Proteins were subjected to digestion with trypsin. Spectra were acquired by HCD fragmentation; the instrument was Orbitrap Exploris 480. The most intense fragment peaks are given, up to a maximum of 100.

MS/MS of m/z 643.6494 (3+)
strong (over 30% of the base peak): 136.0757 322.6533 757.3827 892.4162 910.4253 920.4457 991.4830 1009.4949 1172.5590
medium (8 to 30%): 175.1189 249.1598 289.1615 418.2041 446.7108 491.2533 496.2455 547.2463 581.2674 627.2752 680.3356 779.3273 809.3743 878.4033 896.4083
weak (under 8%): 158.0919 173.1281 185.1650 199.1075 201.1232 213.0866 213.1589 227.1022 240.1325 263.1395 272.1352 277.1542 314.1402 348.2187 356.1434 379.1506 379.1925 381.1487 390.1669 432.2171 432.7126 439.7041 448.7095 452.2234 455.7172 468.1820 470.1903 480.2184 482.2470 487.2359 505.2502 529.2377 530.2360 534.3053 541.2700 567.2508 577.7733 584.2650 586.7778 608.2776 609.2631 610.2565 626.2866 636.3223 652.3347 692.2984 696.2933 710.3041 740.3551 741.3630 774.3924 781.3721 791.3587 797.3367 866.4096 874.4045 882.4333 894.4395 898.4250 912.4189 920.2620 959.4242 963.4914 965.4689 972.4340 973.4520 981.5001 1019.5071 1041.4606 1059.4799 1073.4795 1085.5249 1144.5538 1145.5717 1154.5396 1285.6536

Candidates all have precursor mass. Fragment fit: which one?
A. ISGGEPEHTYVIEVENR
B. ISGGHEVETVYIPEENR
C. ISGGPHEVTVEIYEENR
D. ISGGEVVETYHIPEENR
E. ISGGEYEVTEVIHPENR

B.

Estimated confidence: 99%
Matched peaks:
- 175.12: y1
- 289.16: y2
- 418.20: y3
- 547.25: y4
- 322.65: y5^2
- 757.38: y6
- 379.19: y6^2
- 920.45: y7
- 1019.51: y8
- 201.12: b2
- 452.22: b5
- 581.27: b6
- 680.34: b7
- 809.37: b8
- 910.43: b9
- 455.72: b9^2
- 1009.49: b10
- 505.25: b10^2
- 1172.56: b11
- 586.78: b11^2
- 158.09: y1-17
- 272.14: y2-17
- 529.24: y4-18
- 626.29: y5-18
- 627.28: y5-17
- 314.14: y5-17^2
- 740.36: y6-17
- 240.13: b3-18
- 892.42: b9-18
- 446.71: b9-18^2
- 991.48: b10-18
- 496.25: b10-18^2
- 1154.54: b11-18
- 577.77: b11-18^2
- 173.13: a2
- 882.43: a9
- 981.50: a10
- 199.11: internal PE-28
- 227.10: internal PE
- 249.16: internal YI-28
- 263.14: internal VY
- 277.15: internal YI
- 356.14: internal PEE
- 381.15: internal GGHE
- 470.19: internal PEEN
- 136.08: Imm-Y